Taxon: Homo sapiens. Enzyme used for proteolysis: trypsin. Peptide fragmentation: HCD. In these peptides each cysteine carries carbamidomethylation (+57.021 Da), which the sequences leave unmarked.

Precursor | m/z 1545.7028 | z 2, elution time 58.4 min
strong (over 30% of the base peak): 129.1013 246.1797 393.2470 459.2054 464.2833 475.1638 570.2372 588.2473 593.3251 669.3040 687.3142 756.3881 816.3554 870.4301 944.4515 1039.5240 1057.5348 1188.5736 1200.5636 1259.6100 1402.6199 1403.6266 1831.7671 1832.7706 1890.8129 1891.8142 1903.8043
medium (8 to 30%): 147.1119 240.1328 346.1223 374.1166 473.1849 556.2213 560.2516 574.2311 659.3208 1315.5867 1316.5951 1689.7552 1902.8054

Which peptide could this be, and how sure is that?
LTEDEVEKLMAGQEDSN(deam)GCINYEAFVK, probability 0.99

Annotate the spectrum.
1057.5348 (b9) | 1200.5636 (y10) | 464.2833 (y4) | 588.2473 (b5) | 687.3142 (b6) | 1188.5736 (b10) | 1832.7706 (y16 13C) | 870.4301 (y7) | 1039.5240 (b9-H2O) | 393.2470 (y3) | 1903.8043 (y17 13C) | 593.3251 (y5) | 756.3881 (y6) | 1891.8142 (b17 13C) | 1403.6266 (y12 13C) | 246.1797 (y2) | 1402.6199 (y12) | 459.2054 (b4) | 475.1638 (int. TEDE) | 816.3554 (b7) | 570.2372 (b5-H2O) | 1259.6100 (b11) | 129.1013 (y1-H2O) | 669.3040 (b6-H2O) | 1831.7671 (y16) | 944.4515 (b8) | 1890.8129 (b17) | 1902.8054 (y17) | 659.3208 (a6) | 147.1119 (y1) | 1316.5951 (y23 2+) | 1315.5867 (y11) | 346.1223 (int. TED) | 560.2516 (a5) | 473.1849 (int. EDEV) | 374.1166 (int. EDE)

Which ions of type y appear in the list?
y1, y2, y3, y4, y5, y6, y7, y10, y11, y12, y16, y17 and y23.